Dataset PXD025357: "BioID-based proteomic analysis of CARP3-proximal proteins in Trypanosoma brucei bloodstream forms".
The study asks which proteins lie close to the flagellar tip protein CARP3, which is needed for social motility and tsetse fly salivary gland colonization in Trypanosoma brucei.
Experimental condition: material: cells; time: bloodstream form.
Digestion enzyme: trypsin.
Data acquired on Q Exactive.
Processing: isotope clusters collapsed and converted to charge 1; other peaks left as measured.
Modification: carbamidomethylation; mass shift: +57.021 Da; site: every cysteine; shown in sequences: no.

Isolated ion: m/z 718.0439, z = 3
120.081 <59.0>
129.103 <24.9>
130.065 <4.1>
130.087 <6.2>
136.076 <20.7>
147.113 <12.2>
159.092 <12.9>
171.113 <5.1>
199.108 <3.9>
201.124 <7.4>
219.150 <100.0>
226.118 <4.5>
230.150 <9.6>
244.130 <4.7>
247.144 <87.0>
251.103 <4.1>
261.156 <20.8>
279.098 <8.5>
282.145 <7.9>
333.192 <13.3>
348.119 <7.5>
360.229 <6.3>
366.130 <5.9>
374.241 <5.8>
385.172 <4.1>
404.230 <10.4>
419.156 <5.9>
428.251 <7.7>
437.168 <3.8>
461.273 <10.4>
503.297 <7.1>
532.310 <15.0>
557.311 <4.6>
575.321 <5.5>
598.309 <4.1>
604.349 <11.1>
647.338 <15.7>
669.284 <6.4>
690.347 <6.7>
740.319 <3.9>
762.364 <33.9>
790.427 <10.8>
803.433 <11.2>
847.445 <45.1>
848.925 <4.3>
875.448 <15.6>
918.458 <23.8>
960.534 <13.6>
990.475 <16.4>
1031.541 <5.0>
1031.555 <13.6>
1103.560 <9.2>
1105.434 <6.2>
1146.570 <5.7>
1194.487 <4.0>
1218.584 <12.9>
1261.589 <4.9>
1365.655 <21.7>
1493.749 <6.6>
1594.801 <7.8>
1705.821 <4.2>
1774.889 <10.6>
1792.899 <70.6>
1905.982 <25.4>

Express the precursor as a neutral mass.
2151.110 Da = 3 × (m/z − 1.00728).

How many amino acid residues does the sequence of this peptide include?
Residue count: 19.

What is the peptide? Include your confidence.
FVLPTTKFDLDIDDASLNK
Confidence: 99%

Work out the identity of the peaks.
120.081 → immonium F
129.103 → y1-H2O+
130.087 → y1-NH3+
147.113 → y1+
171.113 → int. PT-CO
199.108 → int. PT
201.124 → int. SL
219.150 → a2+
230.150 → int. TK
244.130 → y2-NH3+
247.144 → b2+
261.156 → y2+
360.229 → b3+
374.241 → y3+
428.251 → int. PTTK
461.273 → y4+
532.310 → y5+
575.321 → int. PTTKF
598.309 → y16+++
647.338 → y6+
690.347 → int. PTTKFD
762.364 → y7+
875.448 → y8+
990.475 → y9+
1031.555 → b9-H2O+
1103.560 → y10+
1218.584 → y11+
1365.655 → y12+
1493.749 → y13+
1594.801 → y14+
1774.889 → y16-H2O+
1792.899 → y16+
1905.982 → y17+